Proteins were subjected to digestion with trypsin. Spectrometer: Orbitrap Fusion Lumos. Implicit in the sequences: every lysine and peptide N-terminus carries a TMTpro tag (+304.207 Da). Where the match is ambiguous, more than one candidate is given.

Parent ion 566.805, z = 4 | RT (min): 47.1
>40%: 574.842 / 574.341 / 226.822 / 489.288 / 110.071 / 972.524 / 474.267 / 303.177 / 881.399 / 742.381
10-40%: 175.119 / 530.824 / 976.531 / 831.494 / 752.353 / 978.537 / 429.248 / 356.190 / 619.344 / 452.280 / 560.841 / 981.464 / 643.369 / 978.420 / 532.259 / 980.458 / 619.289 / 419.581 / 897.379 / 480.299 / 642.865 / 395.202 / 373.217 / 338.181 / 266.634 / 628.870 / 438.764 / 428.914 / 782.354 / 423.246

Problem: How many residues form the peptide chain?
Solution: It contains 17 residues.

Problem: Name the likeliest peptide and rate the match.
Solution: RGITINTSHVEYDTPTR, 0.99

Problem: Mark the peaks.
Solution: 175.12 -> y1 +R, 373.22 -> y3 +PT, 474.27 -> y4 +T, 752.35 -> y6 +YD, 881.40 -> y7 +E, 980.46 -> y8 +V, 480.30 -> b6 2+, 530.82 -> b7 2+ +T, 574.34 -> b8 2+ +S, 642.87 -> b9 2+ +H, 428.91 -> b9 3+, 356.19 -> y3-NH3, 110.07 -> imm(H), 574.84 -> b8 2+ isotope, 643.37 -> b9 2+ isotope, 981.46 -> y8 isotope